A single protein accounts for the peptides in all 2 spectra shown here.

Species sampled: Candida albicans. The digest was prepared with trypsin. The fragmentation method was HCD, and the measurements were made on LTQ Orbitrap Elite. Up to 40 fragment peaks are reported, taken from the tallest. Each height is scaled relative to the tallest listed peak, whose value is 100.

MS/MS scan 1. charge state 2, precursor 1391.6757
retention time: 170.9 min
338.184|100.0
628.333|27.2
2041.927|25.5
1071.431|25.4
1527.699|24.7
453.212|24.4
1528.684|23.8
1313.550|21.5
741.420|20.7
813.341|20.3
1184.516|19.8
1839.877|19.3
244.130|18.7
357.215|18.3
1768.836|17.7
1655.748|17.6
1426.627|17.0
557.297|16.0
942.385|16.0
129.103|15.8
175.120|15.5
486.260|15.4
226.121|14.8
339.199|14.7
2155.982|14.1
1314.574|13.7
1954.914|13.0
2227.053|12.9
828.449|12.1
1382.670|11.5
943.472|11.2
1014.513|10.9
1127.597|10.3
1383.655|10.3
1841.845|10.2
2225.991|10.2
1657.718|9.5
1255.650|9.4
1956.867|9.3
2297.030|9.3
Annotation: y1 +R = 175.120 | y2 +Y = 338.184 | y3 +D = 453.212 | y7 = 813.341 | y8 +E = 942.385 | y9 +E = 1071.431 | y10 +I = 1184.516 | y11 +E = 1313.550 | y12 +L = 1426.627 | y13 +T = 1527.699 | y14 +Q = 1655.748 | y15 +L = 1768.836 | y16 +A = 1839.877 | y17 +D = 1954.914 | y18 +S = 2041.927 | b2 +DK = 244.130 | b3 +I = 357.215 | b4 +E = 486.260 | b5 +A = 557.297 | b6 +A = 628.333 | b7 +L = 741.420 | b8 +S = 828.449 | b9 +D = 943.472 | b10 +A = 1014.513 | b11 +L = 1127.597 | b12 +Q = 1255.650 | b2-H2O = 226.121 | b3-H2O = 339.199 | prec-H2O^2 = 1382.670
Top hit: DKIEAALSDALQTLEIEESSADDYR (0.99)

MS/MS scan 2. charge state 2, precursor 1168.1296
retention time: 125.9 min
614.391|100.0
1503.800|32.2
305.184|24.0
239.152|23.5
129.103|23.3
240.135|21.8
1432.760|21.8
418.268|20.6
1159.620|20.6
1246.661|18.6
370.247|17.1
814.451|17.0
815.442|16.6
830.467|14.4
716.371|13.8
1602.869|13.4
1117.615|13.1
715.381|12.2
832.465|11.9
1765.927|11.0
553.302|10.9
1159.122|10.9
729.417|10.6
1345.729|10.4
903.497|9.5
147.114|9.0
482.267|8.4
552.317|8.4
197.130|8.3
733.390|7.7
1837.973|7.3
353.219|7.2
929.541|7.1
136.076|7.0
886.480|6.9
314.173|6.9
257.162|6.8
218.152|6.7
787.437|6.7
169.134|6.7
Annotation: y1 +K = 147.114 | y2 +A = 218.152 | y3 +S = 305.184 | y4 +L = 418.268 | y6 +PV = 614.391 | y7 +D = 729.417 | y8 +T = 830.467 | y9 +V = 929.541 | y11 +ST = 1117.615 | y12 +E = 1246.661 | y13 +V = 1345.729 | y14 +S = 1432.760 | y15 +A = 1503.800 | y16 +V = 1602.869 | y17 +Y = 1765.927 | b2 +QK = 257.162 | b3 +L = 370.247 | b6 +EAY = 733.390 | b7 +V = 832.465 | b8 +A = 903.497 | y1-H2O = 129.103 | b2-H2O = 239.152 | b2-NH3 = 240.135 | b3-NH3 = 353.219 | b4-NH3 = 482.267 | b5-H2O = 552.317 | b5-NH3 = 553.302 | b6-H2O = 715.381 | b6-NH3 = 716.371 | b7-H2O = 814.451 | b7-NH3 = 815.442 | b8-NH3 = 886.480 | prec-H2O^2 = 1159.122 | prec-NH3^2 = 1159.620 | int. PV-CO = 169.134 | int. PV = 197.130 | int. LEA = 314.173 | imm. Y = 136.076
Top hit: QKLEAYVASVESTVTDPVLSAK (0.99)

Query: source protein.
Hsp70 chaperone Ssb (SSB1, Q5A397).

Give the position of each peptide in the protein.
QKLEAYVASVESTVTDPVLSAK (544-565), DKIEAALSDALQTLEIEESSADDYR (572-596).

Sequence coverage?
8% of the sequence (47 out of 613 residues).